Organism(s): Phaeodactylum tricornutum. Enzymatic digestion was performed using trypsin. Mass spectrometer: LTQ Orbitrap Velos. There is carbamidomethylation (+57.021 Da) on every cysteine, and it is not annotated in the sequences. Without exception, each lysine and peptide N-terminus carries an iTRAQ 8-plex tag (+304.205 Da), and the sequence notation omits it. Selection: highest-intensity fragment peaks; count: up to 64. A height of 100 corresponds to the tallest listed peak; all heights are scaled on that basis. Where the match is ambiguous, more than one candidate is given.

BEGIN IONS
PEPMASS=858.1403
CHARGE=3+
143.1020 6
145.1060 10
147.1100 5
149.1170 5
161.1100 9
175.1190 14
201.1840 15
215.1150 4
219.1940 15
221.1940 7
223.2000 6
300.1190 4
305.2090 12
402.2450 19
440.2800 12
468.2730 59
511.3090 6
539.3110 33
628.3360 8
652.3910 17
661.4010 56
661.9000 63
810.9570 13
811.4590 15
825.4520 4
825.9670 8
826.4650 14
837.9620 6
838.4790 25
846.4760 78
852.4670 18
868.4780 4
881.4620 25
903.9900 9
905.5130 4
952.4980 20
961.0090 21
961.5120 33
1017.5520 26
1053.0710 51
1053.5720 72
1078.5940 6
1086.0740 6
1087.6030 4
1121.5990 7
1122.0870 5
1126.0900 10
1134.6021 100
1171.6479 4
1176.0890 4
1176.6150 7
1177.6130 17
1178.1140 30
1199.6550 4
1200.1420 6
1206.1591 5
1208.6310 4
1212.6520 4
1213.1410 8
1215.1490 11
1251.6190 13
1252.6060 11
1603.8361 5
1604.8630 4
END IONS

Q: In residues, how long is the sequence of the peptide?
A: The peptide has 21 residues.

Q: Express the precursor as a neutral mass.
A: (m/z − 1.00728) × 3 = 2571.399 Da.

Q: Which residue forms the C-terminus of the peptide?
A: Arginine, R.

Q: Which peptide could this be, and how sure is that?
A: YALNDAPSDLLTRPLPEAVGR 99%

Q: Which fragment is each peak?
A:
175.1190 → y1
402.2450 → y4
628.3360 → y6
838.4790 → y8
661.4010 → y12^2+
810.9570 → y15^2+
846.4760 → y16^2+
903.9900 → y17^2+
961.0090 → y18^2+
1017.5520 → y19^2+
1053.0710 → y20^2+
468.2730 → b1
539.3110 → b2
652.3910 → b3
881.4620 → b5
952.4980 → b6
1251.6190 → b9
1086.0740 → b17^2+
1121.5990 → b18^2+
1199.6550 → b20^2+
215.1150 → y2-NH3
1078.5940 → y10-NH3
837.9620 → y16-NH3^2+
440.2800 → a1
511.3090 → a2
852.4670 → prec-NH3^3+
300.1190 → PSD internal
661.9000 → y12^2+ isotope
811.4590 → y15^2+ isotope
961.5120 → y18^2+ isotope
1053.5720 → y20^2+ isotope